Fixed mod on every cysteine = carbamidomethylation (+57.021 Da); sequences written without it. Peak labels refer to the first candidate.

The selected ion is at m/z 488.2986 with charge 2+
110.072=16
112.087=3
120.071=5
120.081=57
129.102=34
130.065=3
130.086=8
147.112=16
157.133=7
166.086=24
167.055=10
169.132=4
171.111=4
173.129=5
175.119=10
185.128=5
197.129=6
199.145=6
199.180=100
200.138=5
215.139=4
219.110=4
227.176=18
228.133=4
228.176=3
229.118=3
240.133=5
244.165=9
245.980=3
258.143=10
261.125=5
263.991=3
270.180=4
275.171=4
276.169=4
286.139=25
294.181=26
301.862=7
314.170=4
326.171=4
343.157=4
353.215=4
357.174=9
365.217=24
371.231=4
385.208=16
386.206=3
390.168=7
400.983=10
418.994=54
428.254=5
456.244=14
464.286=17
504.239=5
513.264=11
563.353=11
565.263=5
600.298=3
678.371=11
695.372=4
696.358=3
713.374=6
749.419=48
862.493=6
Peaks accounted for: 147.112 [y1 +K] | 294.181 [y2 +F] | 365.217 [y3 +A] | 464.286 [y4 +V] | 563.353 [y5 +V] | 678.371 [y6 +D] | 749.419 [y7 +A] | 862.493 [y8 +I] | 227.176 [b2 +LI] | 129.102 [y1-H2O] | 130.086 [y1-NH3] | 276.169 [y2-H2O] | 199.180 [a2] | 157.133 [internal IA-CO] | 171.111 [internal VA] | 185.128 [internal IA] | 199.145 [internal VV] | 219.110 [internal AF] | 270.180 [internal VVA] | 286.139 [internal ADV] | 314.170 [internal DVV] | 385.208 [internal ADVV] | 120.081 [Imm-F]
Candidates, best first: {"LIADVVAFK": "99%"}
Modified residues: none; Matched intensity: 60%; Backbone bonds with an ion: 8 of 8; Residues the ladder does not order: none

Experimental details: The proteins were cleaved with trypsin. Note that the data were acquired on Q Exactive with HCD fragmentation.